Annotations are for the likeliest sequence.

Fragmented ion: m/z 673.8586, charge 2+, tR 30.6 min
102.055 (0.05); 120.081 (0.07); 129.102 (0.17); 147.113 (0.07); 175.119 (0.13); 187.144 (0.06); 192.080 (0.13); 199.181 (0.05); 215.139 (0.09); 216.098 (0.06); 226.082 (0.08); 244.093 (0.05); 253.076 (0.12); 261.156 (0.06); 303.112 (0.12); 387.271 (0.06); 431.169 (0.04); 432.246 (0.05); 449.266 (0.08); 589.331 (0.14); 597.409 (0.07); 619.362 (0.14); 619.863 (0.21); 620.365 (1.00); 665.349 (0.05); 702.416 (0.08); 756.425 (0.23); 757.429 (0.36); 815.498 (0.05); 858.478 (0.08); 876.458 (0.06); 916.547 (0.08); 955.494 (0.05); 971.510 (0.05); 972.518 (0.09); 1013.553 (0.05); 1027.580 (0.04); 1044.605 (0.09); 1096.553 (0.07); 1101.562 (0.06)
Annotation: y1-H2O = 129.102 | y1 = 147.113 | y2 = 261.156 | b2 = 303.112 | b3 = 431.169 | y5 = 589.331 | p-NH3++ = 665.349 | y6 = 702.416 | y7 = 815.498 | y8 = 916.547 | y9-NH3 = 1027.580 | y9 = 1044.605
Suggested sequence: [Carbamyl]-MQQTLISQLNK
Estimated probability: 85%
PTMs: carbamylation on the N-terminus
Elemental formula: C56H99N17O19S
Share of listed intensity explained: 22%
Bonds covered: 7 of 10
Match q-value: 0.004

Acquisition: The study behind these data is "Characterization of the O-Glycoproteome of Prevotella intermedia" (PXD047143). The sample is from Prevotella intermedia ATCC 25611 = DSM 20706. Experimental condition: strain: ATCC 25611. The sample was digested using trypsin. The mass spectrometer was Orbitrap Fusion Lumos.